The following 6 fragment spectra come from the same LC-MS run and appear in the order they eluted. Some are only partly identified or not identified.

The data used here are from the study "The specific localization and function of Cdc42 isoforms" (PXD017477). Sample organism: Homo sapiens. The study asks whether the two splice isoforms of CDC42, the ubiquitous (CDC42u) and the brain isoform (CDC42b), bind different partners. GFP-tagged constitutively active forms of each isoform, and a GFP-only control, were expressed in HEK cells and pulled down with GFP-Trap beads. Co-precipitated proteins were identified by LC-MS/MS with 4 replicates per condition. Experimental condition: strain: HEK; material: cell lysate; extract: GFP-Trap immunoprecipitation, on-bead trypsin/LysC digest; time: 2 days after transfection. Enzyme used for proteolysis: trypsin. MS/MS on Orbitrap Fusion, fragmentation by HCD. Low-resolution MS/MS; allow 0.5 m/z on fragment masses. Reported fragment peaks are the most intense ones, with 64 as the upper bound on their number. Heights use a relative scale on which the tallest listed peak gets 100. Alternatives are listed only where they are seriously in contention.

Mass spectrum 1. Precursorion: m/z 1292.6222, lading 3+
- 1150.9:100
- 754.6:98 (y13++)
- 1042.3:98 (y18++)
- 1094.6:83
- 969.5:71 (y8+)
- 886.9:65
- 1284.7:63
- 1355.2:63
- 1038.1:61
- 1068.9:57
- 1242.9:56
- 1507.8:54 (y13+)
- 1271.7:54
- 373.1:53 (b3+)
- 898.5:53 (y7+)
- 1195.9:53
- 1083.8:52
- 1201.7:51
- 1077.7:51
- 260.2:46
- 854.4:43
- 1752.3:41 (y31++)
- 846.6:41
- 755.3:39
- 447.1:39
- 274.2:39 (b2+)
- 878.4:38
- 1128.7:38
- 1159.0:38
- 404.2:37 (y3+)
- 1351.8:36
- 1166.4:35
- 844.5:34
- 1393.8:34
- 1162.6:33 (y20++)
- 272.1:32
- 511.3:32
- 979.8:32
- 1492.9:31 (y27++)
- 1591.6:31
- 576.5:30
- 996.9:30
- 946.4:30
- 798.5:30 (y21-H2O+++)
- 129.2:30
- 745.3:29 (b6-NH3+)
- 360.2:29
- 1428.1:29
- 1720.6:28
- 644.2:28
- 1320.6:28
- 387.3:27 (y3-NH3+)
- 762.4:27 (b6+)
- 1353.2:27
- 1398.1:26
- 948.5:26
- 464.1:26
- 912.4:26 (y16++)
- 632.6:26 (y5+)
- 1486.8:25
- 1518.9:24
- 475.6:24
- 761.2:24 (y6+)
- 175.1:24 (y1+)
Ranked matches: {"SWVNQM[+15.9949]ESQTGEASKLPYDVTPEQALAHEEVKTR isolated at M+1": "moderate, 70%", "SWVN[+0.9840]QM[+15.9949]ESQTGEASKLPYDVTPEQALAHEEVKTR": "very weak, 10%", "SWVNQM[+15.9949]ESQ[+0.9840]TGEASKLPYDVTPEQALAHEEVKTR": "very weak, 5%"}

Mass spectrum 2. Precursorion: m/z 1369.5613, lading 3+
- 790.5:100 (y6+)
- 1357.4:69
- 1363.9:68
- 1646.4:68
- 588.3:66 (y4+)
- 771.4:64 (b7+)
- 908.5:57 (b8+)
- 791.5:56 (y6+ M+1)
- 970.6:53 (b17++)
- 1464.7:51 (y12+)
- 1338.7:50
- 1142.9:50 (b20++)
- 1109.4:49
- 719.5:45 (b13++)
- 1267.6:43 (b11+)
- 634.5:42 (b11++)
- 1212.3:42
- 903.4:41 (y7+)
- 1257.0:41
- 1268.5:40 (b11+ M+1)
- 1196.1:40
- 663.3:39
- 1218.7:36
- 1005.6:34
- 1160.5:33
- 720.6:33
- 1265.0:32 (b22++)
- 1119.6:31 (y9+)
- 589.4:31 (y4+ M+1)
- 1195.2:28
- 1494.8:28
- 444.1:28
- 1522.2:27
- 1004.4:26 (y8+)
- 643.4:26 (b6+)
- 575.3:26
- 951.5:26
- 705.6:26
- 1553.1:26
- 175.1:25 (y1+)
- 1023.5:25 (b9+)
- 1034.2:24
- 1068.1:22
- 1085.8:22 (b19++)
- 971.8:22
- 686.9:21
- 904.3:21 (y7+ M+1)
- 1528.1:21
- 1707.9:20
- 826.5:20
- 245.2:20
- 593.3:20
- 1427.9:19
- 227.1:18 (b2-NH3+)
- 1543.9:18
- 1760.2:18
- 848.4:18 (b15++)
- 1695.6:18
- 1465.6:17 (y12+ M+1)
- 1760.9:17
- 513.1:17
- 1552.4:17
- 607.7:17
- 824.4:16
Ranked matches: {"SRTVAQQHDEDGIEEEDDDDDEIDDDDTISDWNLR isolated at M+1": "moderate, 75%"}

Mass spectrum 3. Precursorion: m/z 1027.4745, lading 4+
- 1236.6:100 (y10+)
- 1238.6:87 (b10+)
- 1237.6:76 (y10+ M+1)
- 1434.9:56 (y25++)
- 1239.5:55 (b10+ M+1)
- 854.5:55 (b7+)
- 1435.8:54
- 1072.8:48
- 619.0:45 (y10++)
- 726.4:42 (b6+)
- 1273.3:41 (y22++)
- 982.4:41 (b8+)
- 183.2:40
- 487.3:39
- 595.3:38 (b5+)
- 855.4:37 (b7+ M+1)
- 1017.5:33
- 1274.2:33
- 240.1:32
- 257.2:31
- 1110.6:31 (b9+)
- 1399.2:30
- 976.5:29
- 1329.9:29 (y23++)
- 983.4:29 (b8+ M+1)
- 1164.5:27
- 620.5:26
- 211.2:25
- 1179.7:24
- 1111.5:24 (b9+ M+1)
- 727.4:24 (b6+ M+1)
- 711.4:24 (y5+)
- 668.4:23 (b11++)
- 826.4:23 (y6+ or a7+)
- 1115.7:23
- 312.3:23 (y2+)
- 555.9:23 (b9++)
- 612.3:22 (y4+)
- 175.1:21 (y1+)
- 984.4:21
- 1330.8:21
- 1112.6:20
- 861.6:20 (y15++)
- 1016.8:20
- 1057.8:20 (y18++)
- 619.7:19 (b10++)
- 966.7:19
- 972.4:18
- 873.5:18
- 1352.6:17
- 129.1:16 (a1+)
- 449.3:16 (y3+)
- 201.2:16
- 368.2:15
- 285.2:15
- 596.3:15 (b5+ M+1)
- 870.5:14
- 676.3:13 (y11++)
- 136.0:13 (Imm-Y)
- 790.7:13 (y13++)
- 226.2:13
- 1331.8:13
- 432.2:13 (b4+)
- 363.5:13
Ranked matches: {"RGSMYMQQQQPLLSTQDFNMAADIDPQNADVYHHR isolated at M+1": "weak, 60%", "RGSMYMQQQQPLLSTQDFN[+0.9840]MAADIDPQNADVYHHR": "very weak, 15%"}

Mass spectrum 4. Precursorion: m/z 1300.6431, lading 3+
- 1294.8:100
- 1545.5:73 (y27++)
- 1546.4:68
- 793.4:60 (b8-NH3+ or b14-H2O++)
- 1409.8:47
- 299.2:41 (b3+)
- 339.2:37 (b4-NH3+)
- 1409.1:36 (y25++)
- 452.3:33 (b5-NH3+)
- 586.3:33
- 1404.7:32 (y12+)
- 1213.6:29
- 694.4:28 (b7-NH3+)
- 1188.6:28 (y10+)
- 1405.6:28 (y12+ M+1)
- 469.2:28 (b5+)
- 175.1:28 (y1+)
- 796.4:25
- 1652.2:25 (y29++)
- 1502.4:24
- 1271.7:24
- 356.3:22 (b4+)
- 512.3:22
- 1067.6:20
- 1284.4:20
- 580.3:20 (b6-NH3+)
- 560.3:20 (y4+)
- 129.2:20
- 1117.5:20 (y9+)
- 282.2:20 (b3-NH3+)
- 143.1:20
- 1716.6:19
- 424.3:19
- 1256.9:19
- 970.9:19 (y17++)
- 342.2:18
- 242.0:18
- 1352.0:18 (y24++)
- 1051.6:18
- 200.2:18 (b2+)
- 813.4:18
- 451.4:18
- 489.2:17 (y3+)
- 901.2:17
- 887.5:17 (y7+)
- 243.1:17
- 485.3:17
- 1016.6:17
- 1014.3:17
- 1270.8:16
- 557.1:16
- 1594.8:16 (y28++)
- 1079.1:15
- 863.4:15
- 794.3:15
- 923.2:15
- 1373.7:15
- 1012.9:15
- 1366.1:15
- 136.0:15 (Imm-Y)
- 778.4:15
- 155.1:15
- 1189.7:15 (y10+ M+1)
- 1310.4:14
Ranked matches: {"QAVGIQNVSWNYDQSAVVATLHLSEATENNVAWQR isolated at M+1": "moderate, 65%", "QAVGIQNVSWNYDQ[+0.9840]SAVVATLHLSEATENNVAWQR": "very weak, 10%"}

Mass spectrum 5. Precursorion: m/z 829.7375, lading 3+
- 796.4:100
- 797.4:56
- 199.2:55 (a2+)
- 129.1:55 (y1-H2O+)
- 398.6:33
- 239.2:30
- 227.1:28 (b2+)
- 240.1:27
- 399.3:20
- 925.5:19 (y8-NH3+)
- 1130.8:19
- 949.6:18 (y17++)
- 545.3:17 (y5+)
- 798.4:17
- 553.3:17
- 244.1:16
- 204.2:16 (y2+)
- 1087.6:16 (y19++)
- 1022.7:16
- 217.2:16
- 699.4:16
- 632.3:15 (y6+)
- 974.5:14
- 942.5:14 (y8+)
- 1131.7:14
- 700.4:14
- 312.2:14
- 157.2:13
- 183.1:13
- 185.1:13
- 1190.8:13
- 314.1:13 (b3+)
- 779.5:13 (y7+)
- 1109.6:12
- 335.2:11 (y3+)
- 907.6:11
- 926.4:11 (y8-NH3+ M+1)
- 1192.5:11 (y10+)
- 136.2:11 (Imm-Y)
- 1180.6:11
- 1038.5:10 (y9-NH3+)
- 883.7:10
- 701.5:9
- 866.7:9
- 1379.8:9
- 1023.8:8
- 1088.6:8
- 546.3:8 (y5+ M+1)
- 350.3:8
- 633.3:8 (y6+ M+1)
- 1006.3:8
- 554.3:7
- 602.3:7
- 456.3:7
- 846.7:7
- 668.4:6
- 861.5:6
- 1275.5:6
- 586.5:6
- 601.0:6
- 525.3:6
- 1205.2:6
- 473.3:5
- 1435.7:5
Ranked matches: {"LLSEFSSCLADQ[+0.9840]HLYFSPLMGK": "weak, 40%", "LLSEFSSCLADQHLYFSPLMGK isolated at M+1": "very weak, 10%"}

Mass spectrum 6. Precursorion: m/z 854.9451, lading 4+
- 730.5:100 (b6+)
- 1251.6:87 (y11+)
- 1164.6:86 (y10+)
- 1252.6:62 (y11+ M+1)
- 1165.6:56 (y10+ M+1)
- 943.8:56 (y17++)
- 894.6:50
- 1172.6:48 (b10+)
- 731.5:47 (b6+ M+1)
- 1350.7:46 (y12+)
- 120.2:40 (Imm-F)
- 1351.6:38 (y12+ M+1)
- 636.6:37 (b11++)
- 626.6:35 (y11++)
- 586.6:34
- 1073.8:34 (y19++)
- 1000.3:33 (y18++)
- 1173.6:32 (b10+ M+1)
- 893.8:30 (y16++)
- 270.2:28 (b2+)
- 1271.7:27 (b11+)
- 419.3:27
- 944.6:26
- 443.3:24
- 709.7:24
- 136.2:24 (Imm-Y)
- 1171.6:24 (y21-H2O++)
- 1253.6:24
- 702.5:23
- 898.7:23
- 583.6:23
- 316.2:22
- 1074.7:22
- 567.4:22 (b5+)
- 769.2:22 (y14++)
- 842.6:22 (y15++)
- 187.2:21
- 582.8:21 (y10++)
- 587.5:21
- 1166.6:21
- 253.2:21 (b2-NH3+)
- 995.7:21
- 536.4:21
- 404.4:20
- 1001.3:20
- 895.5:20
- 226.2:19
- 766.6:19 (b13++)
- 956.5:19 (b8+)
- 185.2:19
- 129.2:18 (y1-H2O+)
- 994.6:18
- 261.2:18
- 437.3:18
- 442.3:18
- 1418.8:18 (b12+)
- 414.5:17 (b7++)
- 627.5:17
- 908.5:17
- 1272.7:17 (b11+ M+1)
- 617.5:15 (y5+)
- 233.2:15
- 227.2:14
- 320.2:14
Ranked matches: {"LRPLSYPQ[+0.9840]TDVFLVCFSVVSPSSFENVKEK": "strong, 85%"}